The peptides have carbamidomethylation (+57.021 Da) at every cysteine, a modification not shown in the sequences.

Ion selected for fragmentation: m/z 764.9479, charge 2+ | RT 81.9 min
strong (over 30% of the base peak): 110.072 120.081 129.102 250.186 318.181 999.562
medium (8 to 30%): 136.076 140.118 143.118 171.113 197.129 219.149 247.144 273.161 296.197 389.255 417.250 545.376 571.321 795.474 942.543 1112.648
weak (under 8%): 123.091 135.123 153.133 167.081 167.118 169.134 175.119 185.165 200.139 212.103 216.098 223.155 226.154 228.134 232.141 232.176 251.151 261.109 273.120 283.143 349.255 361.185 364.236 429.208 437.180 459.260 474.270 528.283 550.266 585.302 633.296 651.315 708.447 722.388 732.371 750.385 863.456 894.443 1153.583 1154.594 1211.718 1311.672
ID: GIFVIGFSYPVVPK[+6.0201]
Match probability: 0.99
Mass error: +1.0 ppm
Intensity explained: 66%
Bond coverage: 11 of 13
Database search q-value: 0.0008
Species: Mus musculus
Order not shown by the fragments: G1-I2, P10-V11
Marked peaks: 120.081 imm F | 135.123 y1-H2O | 136.076 imm Y | 143.118 a2 | 153.133 y1 | 169.134 int. PV-CO | 171.113 b2 | 197.129 int. PV | 219.149 int. FV-CO | 232.176 y2-H2O | 247.144 int. FV | 250.186 y2 | 296.197 int. PVV | 318.181 b3 | 349.255 y3 | 389.255 a4 | 417.250 b4 | 459.260 int. YPVV | 545.376 y5 | 708.447 y6 | 795.474 y7 | 942.543 y8 | 999.562 y9 | 1112.648 y10 | 1211.718 y11

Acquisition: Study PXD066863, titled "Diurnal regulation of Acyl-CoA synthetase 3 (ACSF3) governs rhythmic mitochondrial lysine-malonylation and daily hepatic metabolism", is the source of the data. The sample originates from Mus musculus. The study asks how the mitochondrial enzyme ACSF3 drives daily rhythms of protein lysine malonylation and hepatic metabolism. Livers from control shRNA and Acsf3 knockdown mice were collected around the clock, spiked with a common heavy SILAC liver reference, and malonylated peptides were enriched and quantified. Experimental condition: material: liver; genotype: Acsf3 knockdown (sh-Acsf3); time: 21 hour; extract: anti-malonyl-lysine antibody enrichment; spike-in: heavy SILAC liver reference mix. Protein cleavage by trypsin. Spectra were recorded on Orbitrap Exploris 480 using HCD fragmentation.